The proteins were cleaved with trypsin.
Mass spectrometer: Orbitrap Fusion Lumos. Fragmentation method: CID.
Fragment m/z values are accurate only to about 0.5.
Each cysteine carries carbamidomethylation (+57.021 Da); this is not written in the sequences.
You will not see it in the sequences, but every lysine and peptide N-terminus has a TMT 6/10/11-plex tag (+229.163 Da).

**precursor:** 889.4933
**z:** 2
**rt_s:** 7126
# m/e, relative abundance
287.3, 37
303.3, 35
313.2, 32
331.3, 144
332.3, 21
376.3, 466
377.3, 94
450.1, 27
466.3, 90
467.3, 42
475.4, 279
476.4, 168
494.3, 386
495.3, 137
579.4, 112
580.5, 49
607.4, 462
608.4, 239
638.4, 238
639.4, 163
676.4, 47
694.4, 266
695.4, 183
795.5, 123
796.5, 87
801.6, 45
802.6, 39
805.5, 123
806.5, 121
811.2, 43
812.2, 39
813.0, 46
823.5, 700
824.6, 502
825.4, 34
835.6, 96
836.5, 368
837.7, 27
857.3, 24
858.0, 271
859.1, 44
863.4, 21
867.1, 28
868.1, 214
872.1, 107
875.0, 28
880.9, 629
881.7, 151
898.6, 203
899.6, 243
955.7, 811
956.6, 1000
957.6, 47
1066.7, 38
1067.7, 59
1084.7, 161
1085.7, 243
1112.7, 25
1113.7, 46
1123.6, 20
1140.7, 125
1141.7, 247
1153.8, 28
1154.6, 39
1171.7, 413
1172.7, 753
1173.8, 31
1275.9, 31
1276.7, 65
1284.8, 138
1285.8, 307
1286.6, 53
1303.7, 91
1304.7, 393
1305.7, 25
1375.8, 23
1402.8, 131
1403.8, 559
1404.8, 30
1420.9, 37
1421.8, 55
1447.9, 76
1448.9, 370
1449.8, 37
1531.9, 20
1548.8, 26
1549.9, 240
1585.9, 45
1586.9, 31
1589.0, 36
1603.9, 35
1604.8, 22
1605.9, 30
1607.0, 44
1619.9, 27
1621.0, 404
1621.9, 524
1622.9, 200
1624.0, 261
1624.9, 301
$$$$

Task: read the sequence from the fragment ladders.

Neutral mass 1776.972 Da (precursor m/z 889.4933, 2+).

Reading from the C-terminal end, the y series starts at water plus a proton (19.018):
y1 376.3: +357.3 = K(+229.16)
y2 475.4: +99.1 = V
y3 638.4: +163.0 = Y
y4 801.6: +163.2 = Y
y5 898.6: +97.0 = P
y6 955.7: +57.1 = G
y7 1084.7: +129.0 = E
y8 1171.7: +87.0 = S
y9 1284.8: +113.1 = L/I
y10 1447.9: +163.1 = Y
From the last y ion to the intact peptide (MH+): 330.1 = T with the terminal +229.16

Starting from a proton (1.007), the b series reads from the N-terminus:
b1 331.3: +330.3 = T with the terminal +229.16
b2 494.3: +163.0 = Y
b3 607.4: +113.1 = L/I
b4 694.4: +87.0 = S
b5 823.5: +129.1 = E
b? 1140.7: +317.2 = tentatively M + W, order unknown
b? 1303.7: +163.0 = Y
b? 1402.8: +99.1 = V
Last b ion to MH+ minus water: 357.2 = K(+229.16)

The sequence assigned to this spectrum is TYLSEGPYYVK, and its computed mass is 1776.970 Da. Telling L from I takes more than these masses.

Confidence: very strong
Interpreted peaks: 376.3: y1; 475.4: y2; 638.4: y3; 801.6: y4; 898.6: y5; 955.7: y6; 1084.7: y7; 1171.7: y8; 1284.8: y9; 1447.9: y10; 331.3: b1; 494.3: b2; 607.4: b3; 694.4: b4; 823.5: b5; 1140.7: b8; 1303.7: b9; 1402.8: b10; 1066.7: y7-H2O; 1153.8: y8-H2O; 1154.6: y8-NH3; 676.4: b4-H2O; 805.5: b5-H2O; 1123.6: b8-NH3; 303.3: a1; 466.3: a2; 579.4: a3; 795.5: a5; 1112.7: a8; 880.9: parent-H2O^2; 377.3: y1 iso1; 495.3: b2 iso1; 608.4: b3 iso1